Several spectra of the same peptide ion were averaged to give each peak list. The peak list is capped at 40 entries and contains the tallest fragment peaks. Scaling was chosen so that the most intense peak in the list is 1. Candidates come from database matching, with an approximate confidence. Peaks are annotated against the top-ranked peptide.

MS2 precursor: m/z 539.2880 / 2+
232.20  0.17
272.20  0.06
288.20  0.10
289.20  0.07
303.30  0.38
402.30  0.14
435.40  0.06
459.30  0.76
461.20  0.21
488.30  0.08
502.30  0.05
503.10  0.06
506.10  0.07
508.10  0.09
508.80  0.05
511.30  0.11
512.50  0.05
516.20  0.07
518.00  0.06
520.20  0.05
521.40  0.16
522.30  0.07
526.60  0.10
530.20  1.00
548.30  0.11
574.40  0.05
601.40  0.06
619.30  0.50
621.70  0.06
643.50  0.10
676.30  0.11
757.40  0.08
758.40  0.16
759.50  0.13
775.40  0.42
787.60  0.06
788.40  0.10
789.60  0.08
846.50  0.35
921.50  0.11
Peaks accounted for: 232.20 [y2 +GR]; 303.30 [y3 +A]; 402.30 [y4 +V]; 459.30 [y5 +G]; 643.50 [y7 +IA]; 758.40 [y8 +D]; 921.50 [y9 +Y]; 461.20 [y9^2]; 548.30 [b5]; 619.30 [b6 +A]; 676.30 [b7 +G]; 775.40 [b8 +V]; 846.50 [b9 +A]; 601.40 [b6-18]; 757.40 [b8-18]
Suggested sequence: GVYDIAGVAGR
Chance of being right: 99%
Mods: none
Molecular formula: C47H76N14O15
Share of listed intensity explained: 56%
Cleavages seen: 8 of 10
Residues the ladder does not order: G1-V2, G10-R11

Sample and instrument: The analysed material came from Schizosaccharomyces pombe. MS/MS fragmentation: CID. The fragment scans are low resolution (about ±0.5 m/z).